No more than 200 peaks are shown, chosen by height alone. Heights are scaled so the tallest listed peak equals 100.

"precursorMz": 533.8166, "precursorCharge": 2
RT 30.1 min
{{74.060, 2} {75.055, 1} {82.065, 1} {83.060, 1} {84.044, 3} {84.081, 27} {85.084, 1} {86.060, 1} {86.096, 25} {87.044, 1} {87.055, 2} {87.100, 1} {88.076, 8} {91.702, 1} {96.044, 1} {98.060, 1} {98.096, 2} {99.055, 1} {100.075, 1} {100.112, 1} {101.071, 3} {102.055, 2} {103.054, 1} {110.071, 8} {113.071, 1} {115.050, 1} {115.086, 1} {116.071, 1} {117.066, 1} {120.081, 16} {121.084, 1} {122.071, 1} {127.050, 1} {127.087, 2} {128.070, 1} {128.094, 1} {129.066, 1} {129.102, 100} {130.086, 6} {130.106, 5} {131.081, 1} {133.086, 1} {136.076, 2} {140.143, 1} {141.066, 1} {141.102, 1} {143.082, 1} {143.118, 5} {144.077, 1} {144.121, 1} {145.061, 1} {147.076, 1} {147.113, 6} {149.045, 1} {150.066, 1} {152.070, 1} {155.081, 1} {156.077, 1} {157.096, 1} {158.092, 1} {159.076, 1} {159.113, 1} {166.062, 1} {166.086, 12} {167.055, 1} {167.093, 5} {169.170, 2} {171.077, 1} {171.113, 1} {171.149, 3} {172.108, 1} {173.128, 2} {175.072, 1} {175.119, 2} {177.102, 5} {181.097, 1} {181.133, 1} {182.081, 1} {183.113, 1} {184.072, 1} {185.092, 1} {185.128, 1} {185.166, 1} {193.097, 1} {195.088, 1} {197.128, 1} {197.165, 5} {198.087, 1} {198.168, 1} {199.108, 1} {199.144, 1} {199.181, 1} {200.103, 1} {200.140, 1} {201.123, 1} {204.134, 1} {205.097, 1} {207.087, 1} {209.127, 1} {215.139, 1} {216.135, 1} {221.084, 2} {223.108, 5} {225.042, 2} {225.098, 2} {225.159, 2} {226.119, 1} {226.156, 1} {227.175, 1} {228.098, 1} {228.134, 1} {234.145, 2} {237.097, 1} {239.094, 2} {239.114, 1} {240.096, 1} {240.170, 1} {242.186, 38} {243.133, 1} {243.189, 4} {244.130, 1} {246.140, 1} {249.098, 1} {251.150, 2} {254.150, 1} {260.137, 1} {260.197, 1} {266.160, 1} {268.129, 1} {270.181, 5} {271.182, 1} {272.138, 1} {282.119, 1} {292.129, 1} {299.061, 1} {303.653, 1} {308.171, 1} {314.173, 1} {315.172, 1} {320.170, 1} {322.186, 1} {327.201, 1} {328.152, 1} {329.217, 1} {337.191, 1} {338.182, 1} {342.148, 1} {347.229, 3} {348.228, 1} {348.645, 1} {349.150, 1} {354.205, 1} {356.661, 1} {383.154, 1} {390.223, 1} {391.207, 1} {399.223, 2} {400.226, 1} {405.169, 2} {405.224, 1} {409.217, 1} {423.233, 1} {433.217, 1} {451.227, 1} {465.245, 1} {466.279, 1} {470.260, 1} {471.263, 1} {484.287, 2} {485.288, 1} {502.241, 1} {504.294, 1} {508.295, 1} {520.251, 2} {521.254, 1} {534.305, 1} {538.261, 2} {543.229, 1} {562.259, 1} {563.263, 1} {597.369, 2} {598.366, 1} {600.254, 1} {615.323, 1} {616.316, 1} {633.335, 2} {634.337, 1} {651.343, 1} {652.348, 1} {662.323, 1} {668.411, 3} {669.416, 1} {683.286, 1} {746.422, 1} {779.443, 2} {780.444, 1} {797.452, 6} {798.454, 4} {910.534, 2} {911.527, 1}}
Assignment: (+57.02)-VLEALHSIK
Chance of being right: 75%
Ion assignments: 84.044 (imm. E-H2O), 84.081 (imm. K-NH3), 85.084 (imm. K-NH3 M+1), 86.096 (imm. L/I), 87.100 (imm. L/I M+1), 102.055 (imm. E), 110.071 (imm. H), 129.102 (a1), 130.086 (y1-NH3), 130.106 (a1 M+1), 147.113 (y1), 157.096 (b1), 173.128 (internal-SI-CO), 183.113 (internal-SI-H2O), 185.128 (internal-AL), 201.123 (internal-SI), 207.087 (internal-HS-H2O), 215.139 (internal-LE-CO), 225.098 (internal-HS), 242.186 (a2), 243.133 (internal-LE), 243.189 (a2 M+1), 251.150 (internal-LH), 260.197 (y2), 270.181 (b2), 271.182 (b2 M+1), 314.173 (internal-LEA), 320.170 (internal-LHS-H2O), 322.186 (internal-ALH), 329.217 (y3-H2O), 338.182 (internal-LHS), 347.229 (y3), 390.223 (y7-H2O^2+), 399.223 (b3), 400.226 (b3 M+1), 409.217 (internal-ALHS), 451.227 (internal-EALH), 466.279 (y4-H2O), 470.260 (b4), 471.263 (b4 M+1), 484.287 (y4), 485.288 (y4 M+1), 597.369 (y5), 668.411 (y6), 669.416 (y6 M+1), 779.443 (y7-H2O), 780.444 (y7-H2O M+1), 797.452 (y7), 798.454 (y7 M+1), 910.534 (y8)

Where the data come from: The peptides result from digestion with trypsin. Fragmentation method: HCD.